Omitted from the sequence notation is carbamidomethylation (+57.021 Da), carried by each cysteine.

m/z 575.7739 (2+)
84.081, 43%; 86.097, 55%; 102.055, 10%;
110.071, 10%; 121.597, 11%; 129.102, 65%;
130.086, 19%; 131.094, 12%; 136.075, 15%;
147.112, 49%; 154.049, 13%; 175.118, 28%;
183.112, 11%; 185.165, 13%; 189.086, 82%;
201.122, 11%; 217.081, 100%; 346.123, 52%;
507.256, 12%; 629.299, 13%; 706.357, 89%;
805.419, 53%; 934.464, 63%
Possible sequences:
* SEEVAQCSIK: 0.99
Modified residues: only the fixed ones | Calculated monoisotopic mass: 1149.5336 Da | Intensity explained: 86% | Bonds covered: 5 of 9 | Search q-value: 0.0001 | Protein match: E2 ubiquitin-conjugating enzyme (A0A7M7Q5W1) | Protein positions: 20-29 | Protein's organism: Nasonia vitripennis | Measured neutral mass: 1149.533 Da | Order not shown by the fragments: S1-E2, A5-Q6, C7-I9
What each peak is: b2 = 217.081 | y6 = 706.357 | a2 = 189.086 | y1-H2O = 129.102 | y8 = 934.464 | L/I immonium = 86.097 | y7 = 805.419 | b3 = 346.123 | y1 = 147.112 | K-NH3 immonium = 84.081 | y1-NH3 = 130.086 | y4 = 507.256 | internal SI-H2O = 183.112 | internal SI = 201.122 | E immonium = 102.055

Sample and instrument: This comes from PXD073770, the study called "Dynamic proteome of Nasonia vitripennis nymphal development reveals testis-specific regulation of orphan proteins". Derived from Nasonia vitripennis. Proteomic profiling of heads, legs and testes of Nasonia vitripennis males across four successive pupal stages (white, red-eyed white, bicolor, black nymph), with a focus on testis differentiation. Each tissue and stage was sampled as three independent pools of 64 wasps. The peptides come from proteins digested with trypsin. The instrument used was Q Exactive HF.